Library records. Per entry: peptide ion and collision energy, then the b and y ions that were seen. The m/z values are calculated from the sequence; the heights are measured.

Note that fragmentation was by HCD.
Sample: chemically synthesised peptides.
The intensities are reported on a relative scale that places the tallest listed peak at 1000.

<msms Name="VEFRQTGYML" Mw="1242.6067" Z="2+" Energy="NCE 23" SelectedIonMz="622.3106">
<mz>132.102 229.118 263.142 409.711 426.206 483.227 491.243 556.763 660.346 761.394 818.416 868.435 981.479 1015.503 1112.519 1144.546</mz>
<intensity>93 106 378 32 25 33 276 179 30 90 123 44 1000 159 280 30</intensity>
<annotation>"y1" "b2" "y2" "b7++" "y3" "y4" "b8++" "b9++" "b5" "b6" "b7" "y7" "b8" "y8" "b9" "y9"</annotation>
</msms>

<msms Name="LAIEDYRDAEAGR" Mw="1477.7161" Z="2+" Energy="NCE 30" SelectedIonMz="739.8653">
<mz>175.119 303.178 469.228 503.257 526.741 591.263 618.284 683.323 976.473 1176.553</mz>
<intensity>242 389 1000 257 191 47 137 43 230 261</intensity>
<annotation>"y1" "y3" "y8++" "y5" "y9++" "y10++" "y6" "y12++" "b8" "b10"</annotation>
</msms>

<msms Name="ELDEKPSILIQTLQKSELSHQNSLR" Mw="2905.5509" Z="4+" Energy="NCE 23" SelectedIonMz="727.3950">
<mz>175.119 243.134 358.161 377.701 421.217 477.759 487.203 489.278 513.279 547.629 569.821 585.797 590.315 615.298 617.337 628.010 633.851 649.844 665.704 684.374 713.873 718.395 732.410 754.395 764.081 764.760 770.416 806.767 807.459 820.939 841.427 844.782 850.473 884.969 888.815 912.467 941.511 954.512 977.031 998.053 1025.551 1033.573 1138.635 1146.637</mz>
<intensity>77 177 82 117 75 103 104 136 137 144 68 131 166 83 262 223 124 177 106 86 552 272 61 113 124 1000 350 85 270 525 95 36 306 512 573 184 217 55 96 59 298 53 54 63</intensity>
<annotation>"y1" "b2" "b3" "y6++" "y7++" "y8++" "b4" "y4" "b9++" "y14+++" "b10++" "y10++" "y15+++" "b5" "y5" "y16+++" "b11++" "y11++" "y17+++" "b12++" "y12++" "b19+++" "y19+++" "y6" "b20+++" "y20+++" "y13++" "b21+++" "y21+++" "y14++" "y7" "b22+++" "y22+++" "y15++" "y23+++" "b8" "y16++" "y8" "b17++" "y17++" "b9" "b18++" "b10" "y20++"</annotation>
</msms>

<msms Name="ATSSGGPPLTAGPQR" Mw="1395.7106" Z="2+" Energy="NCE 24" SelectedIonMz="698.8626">
<mz>173.092 175.119 260.124 303.178 347.156 400.230 404.178 420.240 457.252 461.199 468.767 497.277 525.788 528.289 558.252 569.304 612.820 629.337 655.305 663.344 742.421 768.389 839.473 869.436 936.526 940.473 993.548 997.495 1050.569 1137.601 1222.606 1224.633</mz>
<intensity>97 60 7 7 43 91 62 8 370 138 1000 116 87 222 32 196 414 331 10 75 38 122 233 53 693 94 328 34 305 103 22 109</intensity>
<annotation>"b2" "y1" "b3" "y2" "b4" "y3" "b5" "y8++" "y4" "b6" "y9++" "y10++" "y11++" "y5" "b7" "y12++" "y13++" "y6" "b8" "y14++" "y7" "b9" "y8" "b10" "y9" "b11" "y10" "b12" "y11" "y12" "b14" "y13"</annotation>
</msms>

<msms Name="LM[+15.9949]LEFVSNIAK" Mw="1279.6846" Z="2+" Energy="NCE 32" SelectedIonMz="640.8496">
<mz>147.113 218.150 261.127 331.234 374.211 389.727 445.277 503.253 510.790 532.309 584.308 631.377 650.322 749.390 778.446 836.422 907.488 950.465 1020.572 1063.549 1167.608</mz>
<intensity>78 169 1000 67 181 3 88 58 2 323 42 201 22 14 372 2 333 14 630 3 24</intensity>
<annotation>"y1" "y2" "b2" "y3" "b3" "y7++" "y4" "b4" "y9++" "y5" "y10++" "y6" "b5" "b6" "y7" "b7" "y8" "b8" "y9" "b9" "y10"</annotation>
</msms>

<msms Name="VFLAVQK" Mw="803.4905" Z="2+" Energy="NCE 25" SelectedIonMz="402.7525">
<mz>147.113 247.144 275.171 279.684 353.218 360.228 374.240 431.265 445.277 530.334 558.361 705.429</mz>
<intensity>26 319 106 18 52 28 117 27 259 5 1000 461</intensity>
<annotation>"y1" "b2" "y2" "y5++" "y6++" "b3" "y3" "b4" "y4" "b5" "y5" "y6"</annotation>
</msms>

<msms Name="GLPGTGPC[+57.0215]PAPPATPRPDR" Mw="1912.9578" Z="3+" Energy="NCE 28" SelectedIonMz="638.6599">
<mz>171.113 175.119 268.166 325.187 426.235 483.256 503.775 539.294 587.820 667.835 716.362 744.872 795.396 823.907 872.433 1006.543</mz>
<intensity>57 204 27 29 69 61 274 63 1000 152 823 859 232 435 585 28</intensity>
<annotation>"b2" "y1" "b3" "b4" "b5" "b6" "y9++" "y10++" "y11++" "y12++" "y13++" "y14++" "y15++" "y16++" "y17++" "y9"</annotation>
</msms>